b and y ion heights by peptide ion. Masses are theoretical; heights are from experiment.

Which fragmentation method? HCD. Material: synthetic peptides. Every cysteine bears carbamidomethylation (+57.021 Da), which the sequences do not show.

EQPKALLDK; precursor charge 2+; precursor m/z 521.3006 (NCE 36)
147.11 = 3071 <y1>
258.11 = 1965 <b2>
262.14 = 3762 <y2>
344.22 = 234 <y6 2+>
375.22 = 2096 <y3>
392.75 = 3579 <y7 2+>
488.31 = 1793 <y4>
554.29 = 122 <b5>
559.34 = 4314 <y5>
667.38 = 266 <b6>
687.44 = 1987 <y6>
784.49 = 9999 <y7>
895.49 = 354 <b8>

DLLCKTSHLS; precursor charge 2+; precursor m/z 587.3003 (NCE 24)
106.05 = 790 <y1>
110.07 = 204 <immonium H>
219.13 = 1498 <y2>
229.12 = 3603 <b2>
342.20 = 1485 <b3>
356.19 = 294 <y3>
416.70 = 836 <y7 2+>
443.22 = 345 <y4>
473.24 = 5126 <y8 2+>
478.24 = 6669 <b8 2+>
502.23 = 388 <b4>
529.79 = 2154 <y9 2+>
534.78 = 9999 <b9 2+>
544.27 = 1218 <y5>
672.37 = 1515 <y6>
731.38 = 433 <b6>
818.41 = 408 <b7>
832.40 = 3672 <y7>
945.48 = 1611 <y8>
955.47 = 2259 <b8>

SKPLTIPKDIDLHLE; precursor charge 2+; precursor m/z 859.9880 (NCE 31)
148.06 = 218 <y1>
216.13 = 2500 <b2>
261.14 = 1092 <y2>
313.19 = 1018 <b3>
398.20 = 4357 <y3>
426.27 = 895 <b4>
511.29 = 3430 <y4>
527.32 = 424 <b5>
540.29 = 858 <y9 2+>
596.83 = 124 <y10 2+>
626.31 = 716 <y5>
640.40 = 1692 <b6>
647.36 = 312 <y11 2+>
729.92 = 1092 <b13 2+>
739.40 = 857 <y6>
752.42 = 6430 <y13 2+>
786.46 = 345 <b14 2+>
854.43 = 699 <y7>
980.58 = 202 <b9>
982.52 = 453 <y8>
1079.57 = 9999 <y9>
1192.66 = 1307 <y10>
1293.70 = 1518 <y11>
1321.77 = 718 <b12>
1406.79 = 440 <y12>
1503.84 = 1249 <y13>

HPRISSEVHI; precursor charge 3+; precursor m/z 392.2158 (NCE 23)
132.10 = 1560 <y1>
269.16 = 1357 <y2>
368.23 = 688 <y3>
404.21 = 1649 <b7 2+>
453.74 = 4248 <b8 2+>
519.29 = 9999 <y9 2+>
522.27 = 1366 <b9 2+>
671.34 = 461 <y6>
807.41 = 952 <b7>
906.48 = 1404 <b8>

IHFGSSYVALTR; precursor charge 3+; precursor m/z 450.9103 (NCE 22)
175.12 = 258 <y1>
195.13 = 167 <y3 2+>
230.65 = 705 <y4 2+>
251.15 = 271 <b2>
276.17 = 1371 <y2>
280.18 = 997 <y5 2+>
361.71 = 176 <y6 2+>
389.25 = 3462 <y3>
396.69 = 688 <b7 2+>
398.22 = 72 <b3>
446.22 = 541 <b8 2+>
460.29 = 9999 <y4>
481.74 = 315 <b9 2+>
542.27 = 79 <b5>
559.36 = 2780 <y5>
629.30 = 1437 <b6>
722.42 = 84 <y6>
792.37 = 5122 <b7>
891.44 = 1285 <b8>
962.47 = 456 <b9>

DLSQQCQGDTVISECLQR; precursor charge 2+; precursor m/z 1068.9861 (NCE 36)
175.12 = 4069 <y1>
229.12 = 3737 <b2>
303.18 = 1551 <y2>
416.26 = 1653 <y3>
576.29 = 4375 <y4>
705.33 = 2663 <y5>
792.37 = 9999 <y6>
905.45 = 6420 <y7>
1004.52 = 2209 <y8>
1105.57 = 4409 <y9>
1277.62 = 5053 <y11>
1565.70 = 2524 <y13>

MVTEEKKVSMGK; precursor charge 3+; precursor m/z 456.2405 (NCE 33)
147.11 = 1431 <y1>
204.13 = 1954 <y2>
231.12 = 1020 <b2>
325.19 = 209 <y6 2+>
332.16 = 103 <b3>
335.17 = 745 <y3>
389.24 = 405 <y7 2+>
422.21 = 2125 <y4>
453.76 = 983 <y8 2+>
518.28 = 942 <y9 2+>
521.28 = 1732 <y5>
568.80 = 9999 <y10 2+>
618.34 = 3840 <y11 2+>
649.37 = 2197 <y6>
777.47 = 1133 <y7>
906.51 = 1586 <y8>
1035.55 = 688 <y9>
1136.60 = 222 <y10>

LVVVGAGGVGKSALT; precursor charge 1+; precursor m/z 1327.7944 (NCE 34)
213.16 = 9999 <b2>
312.23 = 9198 <b3>
411.30 = 2012 <b4>
519.31 = 3305 <y5>
576.34 = 4565 <y6>
653.40 = 6318 <b8>
675.40 = 1911 <y7>
752.47 = 2776 <b9>
789.45 = 3064 <y9>
917.51 = 4860 <y11>
1024.61 = 4753 <b12>
1095.65 = 3801 <b13>

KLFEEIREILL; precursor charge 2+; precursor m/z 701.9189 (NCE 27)
132.10 = 824 <y1>
242.19 = 1077 <b2>
245.19 = 1462 <y2>
389.25 = 691 <b3>
523.29 = 829 <b8 2+>
579.83 = 6523 <b9 2+>
636.37 = 9999 <b10 2+>
643.41 = 931 <y5>
647.34 = 909 <b5>
756.50 = 1207 <y6>
885.54 = 1215 <y7>
1014.58 = 1942 <y8>
1045.57 = 934 <b8>
1158.65 = 984 <b9>
1161.65 = 6664 <y9>
1274.74 = 3454 <y10>

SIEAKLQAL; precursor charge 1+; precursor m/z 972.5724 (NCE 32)
201.12 = 4006 <b2>
330.17 = 5688 <b3>
401.20 = 4409 <b4>
529.30 = 2536 <b5>
572.38 = 1866 <y5>
642.38 = 9999 <b6>
643.41 = 1024 <y6>
770.44 = 3464 <b7>
841.48 = 2478 <b8>

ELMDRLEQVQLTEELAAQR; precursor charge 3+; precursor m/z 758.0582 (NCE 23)
175.12 = 514 <y1>
243.13 = 320 <b2>
303.18 = 591 <y2>
374.21 = 1927 <y3>
408.71 = 91 <y7 2+>
445.25 = 2223 <y4>
459.24 = 350 <y8 2+>
508.25 = 823 <b8 2+>
515.78 = 327 <y9 2+>
557.78 = 1034 <b9 2+>
558.34 = 1294 <y5>
579.81 = 263 <y10 2+>
621.81 = 2301 <b10 2+>
629.34 = 289 <y11 2+>
645.30 = 138 <b5>
678.35 = 1394 <b11 2+>
687.38 = 1786 <y6>
693.37 = 104 <y12 2+>
728.88 = 976 <b12 2+>
757.89 = 4531 <y13 2+>
758.39 = 9999 <b6>
793.40 = 305 <b13 2+>
816.42 = 2020 <y7>
857.92 = 941 <b14 2+>
887.43 = 525 <b7>
914.46 = 441 <b15 2+>
917.47 = 3037 <y8>
949.98 = 510 <b16 2+>
950.00 = 510 <y16 2+>
985.50 = 92 <b17 2+>
1015.49 = 1339 <b8>
1030.55 = 1551 <y9>
1114.56 = 1069 <b9>
1158.61 = 637 <y10>
1242.61 = 632 <b10>
1257.68 = 107 <y11>
1355.70 = 406 <b11>
1456.75 = 116 <b12>
1585.79 = 49 <b13>

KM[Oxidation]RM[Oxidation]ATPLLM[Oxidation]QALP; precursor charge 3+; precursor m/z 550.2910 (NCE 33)
116.07 = 9999 <y1>
229.15 = 1224 <y2>
376.18 = 177 <b6 2+>
424.71 = 96 <b7 2+>
481.25 = 2087 <b8 2+>
537.79 = 7343 <b9 2+>
611.31 = 5327 <b10 2+>
650.31 = 121 <b5>
675.34 = 4797 <b11 2+>
687.37 = 154 <y12 2+>
710.86 = 3584 <b12 2+>
751.36 = 327 <b6>
767.40 = 499 <b13 2+>
961.50 = 288 <b8>
1074.58 = 419 <b9>
1221.62 = 190 <b10>

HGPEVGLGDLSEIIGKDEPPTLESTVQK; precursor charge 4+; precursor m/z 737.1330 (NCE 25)
147.11 = 938 <y1>
195.09 = 307 <b2>
275.17 = 363 <y2>
345.68 = 435 <b7 2+>
346.18 = 229 <y6 2+>
402.73 = 192 <y7 2+>
421.18 = 328 <b4>
431.71 = 434 <b9 2+>
475.29 = 196 <y4>
488.25 = 692 <b10 2+>
501.78 = 563 <y9 2+>
520.25 = 725 <b5>
531.76 = 523 <b11 2+>
550.30 = 4550 <y10 2+>
562.32 = 1285 <y5>
577.27 = 1308 <b6>
596.29 = 309 <b12 2+>
652.83 = 734 <b13 2+>
672.34 = 404 <y12 2+>
690.36 = 1052 <b7>
691.36 = 2320 <y6>
709.37 = 760 <b14 2+>
736.39 = 430 <y13 2+>
737.88 = 9999 <b15 2+>
747.38 = 523 <b8>
752.39 = 186 <b22 3+>
764.90 = 1484 <y14 2+>
790.42 = 212 <y22 3+>
804.45 = 1326 <y7>
809.43 = 251 <y23 3+>
821.44 = 2247 <y15 2+>
824.41 = 492 <b24 3+>
859.44 = 1030 <b17 2+>
862.41 = 2990 <b9>
877.98 = 1130 <y16 2+>
885.46 = 347 <y25 3+>
905.49 = 1029 <y8>
923.96 = 4865 <b18 2+>
942.50 = 895 <y17 2+>
972.49 = 523 <b19 2+>
975.49 = 917 <b10>
986.02 = 1368 <y18 2+>
1002.55 = 1434 <y9>
1062.52 = 1273 <b11>
1099.60 = 1247 <y10>
1191.56 = 1330 <b12>
1192.60 = 817 <b23 2+>
1304.65 = 604 <b13>